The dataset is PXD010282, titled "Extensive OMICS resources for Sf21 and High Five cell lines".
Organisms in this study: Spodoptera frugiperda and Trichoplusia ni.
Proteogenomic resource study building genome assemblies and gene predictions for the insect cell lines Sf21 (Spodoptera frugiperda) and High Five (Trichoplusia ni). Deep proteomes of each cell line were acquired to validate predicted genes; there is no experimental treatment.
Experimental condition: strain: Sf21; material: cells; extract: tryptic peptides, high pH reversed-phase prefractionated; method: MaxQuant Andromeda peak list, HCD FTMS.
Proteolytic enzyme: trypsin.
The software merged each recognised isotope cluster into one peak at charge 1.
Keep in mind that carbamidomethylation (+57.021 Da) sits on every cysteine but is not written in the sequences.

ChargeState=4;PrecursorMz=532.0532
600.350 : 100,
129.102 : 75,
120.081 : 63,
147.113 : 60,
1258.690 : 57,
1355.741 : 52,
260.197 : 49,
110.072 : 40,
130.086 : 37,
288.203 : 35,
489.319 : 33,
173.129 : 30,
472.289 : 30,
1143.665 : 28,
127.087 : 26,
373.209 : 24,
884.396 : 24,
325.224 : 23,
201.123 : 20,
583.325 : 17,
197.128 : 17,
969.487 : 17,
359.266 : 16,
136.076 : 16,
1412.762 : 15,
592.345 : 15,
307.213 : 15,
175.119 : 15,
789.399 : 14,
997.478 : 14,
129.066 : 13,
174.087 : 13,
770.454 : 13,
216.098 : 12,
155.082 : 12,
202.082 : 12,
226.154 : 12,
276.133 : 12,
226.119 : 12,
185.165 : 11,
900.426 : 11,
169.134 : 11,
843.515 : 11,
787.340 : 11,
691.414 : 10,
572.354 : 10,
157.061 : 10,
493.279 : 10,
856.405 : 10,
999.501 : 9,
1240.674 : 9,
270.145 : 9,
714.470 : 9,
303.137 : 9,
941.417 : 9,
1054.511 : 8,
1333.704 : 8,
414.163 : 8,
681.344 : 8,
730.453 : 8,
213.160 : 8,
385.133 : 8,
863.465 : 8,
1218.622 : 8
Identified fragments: 147.113 (y1 +K), 260.197 (y2 +L), 359.266 (y3 +V), 714.470 (y6 +EII), 843.515 (y7 +E), 1143.665 (y10 +GDK), 1258.690 (y11 +N[Deamidated]), 1355.741 (y12 +P), 1412.762 (y13 +G), 226.154 (b2 +KP), 325.224 (b3 +V), 472.289 (b4 +F), 600.350 (b5 +Q), 770.454 (b7 +LG), 129.102 (y1-H2O), 130.086 (y1-NH3), 1240.674 (y11-H2O), 307.213 (b3-H2O), 583.325 (b5-NH3), 572.354 (a5), 127.087 (int GP-CO), 155.082 (int GP), 169.134 (int PV-CO), 185.165 (int IV-CO), 197.128 (int PV), 213.160 (int IV), 276.133 (int FQ), 385.133 (int PN[Deamidated]GD), 120.081 (Imm-F)
Match: KPVFQLGPN[Deamidated]GDKEEIIVLK, fairly confident
Formula: C98H161N23O29
Backbone bonds with an ion: 13 of 18